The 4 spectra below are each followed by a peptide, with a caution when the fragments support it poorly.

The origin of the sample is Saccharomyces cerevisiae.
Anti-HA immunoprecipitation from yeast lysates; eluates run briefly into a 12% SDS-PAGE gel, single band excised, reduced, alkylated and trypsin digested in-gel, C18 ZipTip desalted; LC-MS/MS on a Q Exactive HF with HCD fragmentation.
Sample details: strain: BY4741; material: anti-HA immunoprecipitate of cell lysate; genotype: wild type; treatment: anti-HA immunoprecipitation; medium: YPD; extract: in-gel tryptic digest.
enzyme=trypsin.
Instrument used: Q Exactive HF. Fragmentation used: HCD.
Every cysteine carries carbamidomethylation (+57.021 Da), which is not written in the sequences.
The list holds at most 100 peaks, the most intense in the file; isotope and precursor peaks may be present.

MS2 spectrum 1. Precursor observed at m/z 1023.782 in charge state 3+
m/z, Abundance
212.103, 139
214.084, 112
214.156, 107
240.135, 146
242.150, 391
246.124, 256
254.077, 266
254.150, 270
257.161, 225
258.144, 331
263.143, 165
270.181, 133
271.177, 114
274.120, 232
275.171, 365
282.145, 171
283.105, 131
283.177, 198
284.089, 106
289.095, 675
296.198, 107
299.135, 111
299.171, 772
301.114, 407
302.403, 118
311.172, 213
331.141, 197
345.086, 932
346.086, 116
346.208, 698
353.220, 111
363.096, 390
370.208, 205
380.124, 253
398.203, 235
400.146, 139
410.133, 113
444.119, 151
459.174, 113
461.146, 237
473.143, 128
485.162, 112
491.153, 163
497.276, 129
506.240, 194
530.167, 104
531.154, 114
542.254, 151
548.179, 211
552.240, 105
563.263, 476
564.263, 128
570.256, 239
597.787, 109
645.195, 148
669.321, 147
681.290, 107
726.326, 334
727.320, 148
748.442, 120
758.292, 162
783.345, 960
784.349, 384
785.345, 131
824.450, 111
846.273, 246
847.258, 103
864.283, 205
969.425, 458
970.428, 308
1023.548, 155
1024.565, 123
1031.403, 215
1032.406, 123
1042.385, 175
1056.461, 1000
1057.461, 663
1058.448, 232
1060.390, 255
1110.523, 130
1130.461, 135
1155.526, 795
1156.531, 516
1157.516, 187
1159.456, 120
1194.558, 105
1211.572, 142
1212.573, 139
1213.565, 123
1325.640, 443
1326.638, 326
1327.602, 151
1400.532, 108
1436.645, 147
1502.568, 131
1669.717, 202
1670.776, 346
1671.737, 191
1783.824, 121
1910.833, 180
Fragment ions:
- y2, 275.171
- y3, 346.208
- y4, 506.240
- y5, 563.263
- y6, 726.326
- y7, 783.345
- y8, 969.425
- y9, 1056.461
- y10, 1155.526
- y12, 1325.640
- b5, 548.179
- y2-H2O, 257.161
- y2-NH3, 258.144
- b5-H2O, 530.167
- b5-NH3, 531.154
- int(GGP), 212.103
- int(GPV), 254.150
- int(GIV), 270.181
- int(GCA), 289.095
- int(PVV), 296.198
- int(SGGP), 299.135
- int(GQL), 299.171
- int(QGD), 301.114
- int(GGPV), 311.172
- int(SWG), 331.141
- int(GPVV), 353.220
- int(QLQ), 370.208
- int(CQGD), 461.146
- y5 M+1, 564.263
- y7 M+1, 784.349
- y8 M+1, 970.428
- y9 M+1, 1057.461
- y10 M+1, 1156.531
- y12 M+1, 1326.638
Interpretation: SCQGDSGGPVVCNGQLQGIVSWGYGCAQK
Reliability: good
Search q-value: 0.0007
From protein: Trypsin (P00761)
Observed mass: 3068.324 Da

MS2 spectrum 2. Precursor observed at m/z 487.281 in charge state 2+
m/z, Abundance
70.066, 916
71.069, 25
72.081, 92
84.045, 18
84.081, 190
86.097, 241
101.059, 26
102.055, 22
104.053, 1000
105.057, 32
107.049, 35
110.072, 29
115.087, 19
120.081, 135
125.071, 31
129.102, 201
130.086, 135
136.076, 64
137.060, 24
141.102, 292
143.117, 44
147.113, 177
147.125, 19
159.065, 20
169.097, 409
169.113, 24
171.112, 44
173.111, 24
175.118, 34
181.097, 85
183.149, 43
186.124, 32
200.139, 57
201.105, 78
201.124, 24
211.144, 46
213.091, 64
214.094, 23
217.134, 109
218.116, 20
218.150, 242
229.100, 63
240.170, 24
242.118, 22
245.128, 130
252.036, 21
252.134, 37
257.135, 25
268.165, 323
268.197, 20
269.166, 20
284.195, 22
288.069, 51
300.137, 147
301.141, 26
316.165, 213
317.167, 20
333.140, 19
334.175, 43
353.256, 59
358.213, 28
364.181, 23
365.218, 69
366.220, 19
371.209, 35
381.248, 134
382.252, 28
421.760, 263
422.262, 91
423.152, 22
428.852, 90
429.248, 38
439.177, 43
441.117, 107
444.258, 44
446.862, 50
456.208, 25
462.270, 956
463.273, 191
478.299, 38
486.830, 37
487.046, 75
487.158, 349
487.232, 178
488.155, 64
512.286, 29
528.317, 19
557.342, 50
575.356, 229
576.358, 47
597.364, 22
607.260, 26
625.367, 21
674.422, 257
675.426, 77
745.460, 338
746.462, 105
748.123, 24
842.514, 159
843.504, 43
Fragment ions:
- y1, 147.113
- y2, 218.150
- y3, 365.218
- y4, 462.270
- y5, 575.356
- y6, 674.422
- y7, 745.460
- y8, 842.514
- y8²⁺, 421.760
- b2, 229.100
- b3, 300.137
- b5, 512.286
- y1-H2O, 129.102
- y1-NH3, 130.086
- y2-H2O, 200.139
- y2-NH3, 201.124
- y4-H2O, 444.258
- a2, 201.105
- int(PA-CO), 141.102
- int(AV-CO), 143.117
- int(PA), 169.097
- int(AV), 171.112
- int(LP-CO), 183.149
- int(LP), 211.144
- int(PF-CO), 217.134
- int(PF), 245.128
- int(PAV), 268.165
- int(AVL), 284.195
- int(PFA), 316.165
- int(LPF), 358.213
- int(PAVL), 381.248
- int(LPFA), 429.248
- int(PAVLP), 478.299
- int(PAVLPF), 625.367
- P immonium, 70.066
- V immonium, 72.081
- K-NH3 immonium, 84.081
- L/I immonium, 86.097
- M immonium, 104.053
- F immonium, 120.081
- P immonium M+1, 71.069
- M immonium M+1, 105.057
- int(PAV) M+1, 269.166
- b3 M+1, 301.141
- int(PFA) M+1, 317.167
- y3 M+1, 366.220
- int(PAVL) M+1, 382.252
- y8²⁺ M+1, 422.262
- y4 M+1, 463.273
- y5 M+1, 576.358
- y6 M+1, 675.426
- y7 M+1, 746.462
Interpretation: MPAVLPFAK
Reliability: firm
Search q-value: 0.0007
From protein: H/ACA ribonucleoprotein complex subunit NHP2 (NHP2, P32495)
Observed mass: 972.547 Da

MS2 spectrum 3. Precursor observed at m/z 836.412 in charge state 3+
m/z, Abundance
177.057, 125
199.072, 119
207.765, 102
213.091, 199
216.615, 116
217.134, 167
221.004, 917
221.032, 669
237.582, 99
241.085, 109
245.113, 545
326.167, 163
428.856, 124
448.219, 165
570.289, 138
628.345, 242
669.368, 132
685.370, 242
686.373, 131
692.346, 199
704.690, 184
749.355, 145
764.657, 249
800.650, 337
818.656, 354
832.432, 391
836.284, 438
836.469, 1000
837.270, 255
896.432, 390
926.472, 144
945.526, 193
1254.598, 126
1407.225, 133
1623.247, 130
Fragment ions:
- y4, 448.219
- y6, 692.346
- y7, 749.355
- y8, 896.432
- b5, 570.289
- b6, 669.368
- b8, 926.472
- y6-CH4SO, 628.345
- y7-CH4SO, 685.370
- y8-CH4SO, 832.432
- a2, 217.134
- y7-CH4SO M+1, 686.373
Interpretation: PFPLDVQESELNEIFGPFGPM(ox)K
Reliability: good
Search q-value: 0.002
From protein: Serine/arginine (SR)-type shuttling mRNA binding protein NPL3 (NPL3, Q01560)
Observed mass: 2506.214 Da

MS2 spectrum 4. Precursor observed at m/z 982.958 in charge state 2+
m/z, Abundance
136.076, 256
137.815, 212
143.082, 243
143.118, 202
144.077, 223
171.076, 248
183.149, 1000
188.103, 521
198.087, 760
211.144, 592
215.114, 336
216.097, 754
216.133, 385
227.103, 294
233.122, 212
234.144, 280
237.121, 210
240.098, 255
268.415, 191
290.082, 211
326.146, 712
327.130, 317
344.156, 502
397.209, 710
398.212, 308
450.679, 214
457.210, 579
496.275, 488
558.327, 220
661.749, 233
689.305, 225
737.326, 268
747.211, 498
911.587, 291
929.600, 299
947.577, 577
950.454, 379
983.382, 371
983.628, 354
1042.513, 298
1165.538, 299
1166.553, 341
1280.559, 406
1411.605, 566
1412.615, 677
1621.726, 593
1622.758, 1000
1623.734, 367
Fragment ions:
- y2, 234.144
- y3, 397.209
- y4, 496.275
- y8, 950.454
- y10, 1165.538
- y11, 1280.559
- y12, 1411.605
- y14, 1621.726
- b2, 216.097
- b3, 344.156
- y2-H2O, 216.133
- b2-H2O, 198.087
- b3-H2O, 326.146
- b3-NH3, 327.130
- a2, 188.103
- int(PI-CO), 183.149
- int(PI), 211.144
- int(PIMN(deam)), 457.210
- Y immonium, 136.076
- y3 M+1, 398.212
- y12 M+1, 1412.615
Interpretation: NTQPIMN(deam)TNGSYFVYSK
Reliability: fair
Other possibilities: NTQPIMNTN(deam)GSYFVYSK [speculative]
Localization is not certain.
Observed mass: 1963.901 Da